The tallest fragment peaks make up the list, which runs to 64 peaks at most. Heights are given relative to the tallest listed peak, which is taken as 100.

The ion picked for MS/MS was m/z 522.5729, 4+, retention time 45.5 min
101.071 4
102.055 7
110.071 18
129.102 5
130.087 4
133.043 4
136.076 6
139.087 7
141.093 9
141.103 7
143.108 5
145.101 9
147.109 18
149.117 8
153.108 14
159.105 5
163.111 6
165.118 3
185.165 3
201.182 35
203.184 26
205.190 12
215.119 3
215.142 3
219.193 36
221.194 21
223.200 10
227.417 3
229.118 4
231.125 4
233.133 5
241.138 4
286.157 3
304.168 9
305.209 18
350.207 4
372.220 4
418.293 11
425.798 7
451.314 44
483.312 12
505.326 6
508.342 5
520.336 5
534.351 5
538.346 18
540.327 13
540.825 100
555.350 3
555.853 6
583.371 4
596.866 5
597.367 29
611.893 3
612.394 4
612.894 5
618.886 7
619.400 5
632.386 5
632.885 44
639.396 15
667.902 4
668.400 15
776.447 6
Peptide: (itraq8)-LK(itraq8)DDLAAITSK(itraq8) (0.99)
Modified residues: an iTRAQ 8-plex tag on the N-terminus, an iTRAQ 8-plex tag on K2 and an iTRAQ 8-plex tag on K11; Molecular formula: C72[13C]21H163N22[15N]3O27; Calculated mass: 2086.2766 Da; Precursor mass error: -6.7 ppm; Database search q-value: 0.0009; From protein: Dystonin (DST, A0A452G6L7); Position in protein: 1060-1070; Species: Capra hircus; Observed mass: 2086.262 Da; Order not shown by the fragments: none
Assignments:
* 451.314 = y1
* 538.346 = y2
* 639.396 = y3
* 418.293 = b1
* 425.798 = b2(2+)
* 483.312 = b3(2+)
* 540.825 = b4(2+)
* 597.367 = b5(2+)
* 632.885 = b6(2+)
* 668.400 = b7(2+)
* 520.336 = y2-18
* 229.118 = internal DL
* 305.209 = cleaved tag

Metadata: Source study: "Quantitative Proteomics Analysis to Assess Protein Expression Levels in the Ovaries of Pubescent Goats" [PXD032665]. The sample was obtained from Capra hircus. Sample details: strain: Anhui white goat; material: ovary; itraq mix: prepubertal and pubertal ovaries. Enzyme: trypsin. Instrument for these spectra: Q Exactive HF.